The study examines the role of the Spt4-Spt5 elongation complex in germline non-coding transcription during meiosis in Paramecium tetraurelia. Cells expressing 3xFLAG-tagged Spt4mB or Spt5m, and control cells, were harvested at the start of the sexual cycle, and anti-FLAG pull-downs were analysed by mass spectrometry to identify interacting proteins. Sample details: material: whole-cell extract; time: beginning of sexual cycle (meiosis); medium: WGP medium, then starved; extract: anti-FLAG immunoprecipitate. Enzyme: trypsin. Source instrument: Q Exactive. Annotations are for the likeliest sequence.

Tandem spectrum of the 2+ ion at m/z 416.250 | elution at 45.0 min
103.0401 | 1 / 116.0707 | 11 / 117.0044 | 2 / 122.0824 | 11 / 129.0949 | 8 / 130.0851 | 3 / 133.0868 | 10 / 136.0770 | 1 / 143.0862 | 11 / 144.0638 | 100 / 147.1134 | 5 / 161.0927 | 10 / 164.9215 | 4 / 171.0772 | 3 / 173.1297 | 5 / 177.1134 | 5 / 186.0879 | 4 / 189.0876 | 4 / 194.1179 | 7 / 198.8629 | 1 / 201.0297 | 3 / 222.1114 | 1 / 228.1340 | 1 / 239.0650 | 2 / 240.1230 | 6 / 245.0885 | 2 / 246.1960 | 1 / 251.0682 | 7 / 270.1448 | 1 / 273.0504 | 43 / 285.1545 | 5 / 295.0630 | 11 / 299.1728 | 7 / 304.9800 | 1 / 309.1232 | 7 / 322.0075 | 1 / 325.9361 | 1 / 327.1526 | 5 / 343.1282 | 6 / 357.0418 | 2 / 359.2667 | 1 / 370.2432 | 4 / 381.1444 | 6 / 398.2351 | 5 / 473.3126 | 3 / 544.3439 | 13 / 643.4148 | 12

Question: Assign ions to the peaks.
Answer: y5 (544.3439); y6 (643.4148); a2 (161.0927); y1 (147.1134); b2 (189.0876); y1-NH3 (130.0851); b2-H2O (171.0772); y4 (473.3126); y3 (359.2667); b3-H2O (270.1448)

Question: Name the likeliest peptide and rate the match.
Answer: STVANLVK
P(correct): 0.99
Other possibilities: none close

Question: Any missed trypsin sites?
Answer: Zero.

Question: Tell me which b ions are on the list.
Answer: b2.

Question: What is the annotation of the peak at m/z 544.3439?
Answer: m/z 544.3439 is identified as y5, representing the last 5 residues (ANLVK), charge 1+.

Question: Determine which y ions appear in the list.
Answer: y1, y3, y4, y5 and y6.